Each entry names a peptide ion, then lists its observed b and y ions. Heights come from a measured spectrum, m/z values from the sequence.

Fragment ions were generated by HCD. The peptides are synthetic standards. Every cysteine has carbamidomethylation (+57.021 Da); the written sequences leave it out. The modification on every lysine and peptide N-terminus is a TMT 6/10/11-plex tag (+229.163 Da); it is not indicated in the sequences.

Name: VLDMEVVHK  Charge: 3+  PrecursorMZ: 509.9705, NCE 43
1015.570 1% [b7]
916.501 9% [b6]
817.433 56% [b5]
711.471 3% [y4]
688.390 34% [b4]
612.403 15% [y3]
557.350 97% [b3]
513.335 65% [y2]
442.323 15% [b2]
376.276 100% [y1]
329.239 26% [b1]
306.705 5% [y3²⁺]
257.171 79% [y2²⁺]

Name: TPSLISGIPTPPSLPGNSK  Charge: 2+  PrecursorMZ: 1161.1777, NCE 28
1991.137 1% [y18]
1693.969 1% [y15]
1590.930 7% [b14]
1580.885 7% [y14]
1493.853 4% [y13]
1477.846 2% [b13]
1436.831 2% [y12]
1323.747 84% [y11]
1226.694 2% [y10]
1196.709 28% [b10]
1125.646 49% [y9]
1095.661 1% [b9]
1028.594 3% [y8]
998.608 100% [b8]
996.072 10% [y18²⁺]
931.541 2% [y7]
885.524 15% [b7]
844.509 5% [y6]
828.503 9% [b6]
741.471 21% [b5]
731.425 46% [y5]
718.919 1% [y12²⁺]
662.377 3% [y11²⁺]
634.372 1% [y4]
628.387 10% [b4]
577.351 1% [y3]
563.327 4% [y9²⁺]
515.303 2% [b3]
463.308 4% [y2]
376.276 4% [y1]
331.218 18% [b1]

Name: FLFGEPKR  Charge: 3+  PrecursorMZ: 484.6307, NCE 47
1075.646 3% [y7]
962.562 5% [y6]
920.508 3% [b6]
823.455 11% [b5]
815.494 7% [y5]
694.413 21% [b4]
637.391 20% [b3]
629.430 9% [y3]
538.327 7% [y7²⁺]
490.323 76% [b2]
481.785 5% [y6²⁺]
408.250 3% [y5²⁺]
377.239 100% [b1]
315.218 27% [y3²⁺]
175.119 68% [y1]

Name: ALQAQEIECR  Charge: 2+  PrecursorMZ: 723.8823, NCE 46
905.415 5% [y7]
870.488 11% [b6]
834.377 2% [y6]
741.446 17% [b5]
706.319 3% [y5]
613.387 33% [b4]
577.276 13% [y4]
542.350 69% [b3]
464.192 6% [y3]
414.291 54% [b2]
335.150 54% [y2]
301.207 100% [b1]
175.119 57% [y1]

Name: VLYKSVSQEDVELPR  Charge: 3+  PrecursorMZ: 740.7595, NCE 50
1258.627 5% [y11]
1171.595 3% [y10]
1072.527 5% [y9]
985.495 2% [y8]
962.644 4% [b4]
857.436 4% [y7]
804.456 8% [b10²⁺]
746.942 4% [b9²⁺]
728.394 9% [y6]
682.421 3% [b8²⁺]
618.392 4% [b7²⁺]
613.367 56% [y5]
605.386 26% [b3]
574.876 7% [b6²⁺]
525.342 24% [b5²⁺]
514.298 9% [y4]
481.826 20% [b4²⁺]
442.323 63% [b2]
385.256 41% [y3]
329.239 100% [b1]
272.172 58% [y2]
193.132 1% [y3²⁺]
175.119 78% [y1]

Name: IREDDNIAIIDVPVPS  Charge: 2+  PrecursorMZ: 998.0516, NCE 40
1497.811 16% [b11]
1382.784 1% [b10]
1269.700 7% [b9]
1252.678 2% [y12]
1156.616 19% [b8]
1085.579 6% [b7]
972.495 10% [b6]
858.452 24% [b5]
749.409 49% [b11²⁺]
743.425 13% [b4]
726.403 3% [y7]
691.896 7% [b10²⁺]
635.354 36% [b9²⁺]
628.398 2% [b3]
578.812 93% [b8²⁺]
499.355 2% [b2]
399.224 1% [y4]
343.254 5% [b1]
302.171 1% [y3]
203.103 100% [y2]

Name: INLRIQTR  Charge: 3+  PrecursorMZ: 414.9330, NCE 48
570.381 22% [b3]
517.309 34% [y4]
457.297 100% [b2]
450.772 2% [y7²⁺]
420.287 1% [b5²⁺]
404.225 30% [y3]
393.751 2% [y6²⁺]
363.745 18% [b4²⁺]
343.254 83% [b1]
276.167 22% [y2]
175.119 97% [y1]

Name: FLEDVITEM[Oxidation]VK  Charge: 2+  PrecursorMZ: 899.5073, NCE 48
1176.635 1% [b8]
1047.592 2% [b7]
946.545 7% [b6]
833.461 19% [b5]
734.392 100% [b4]
619.365 19% [b3]
490.323 24% [b2]
475.344 13% [y2]
377.239 77% [b1]
376.276 38% [y1]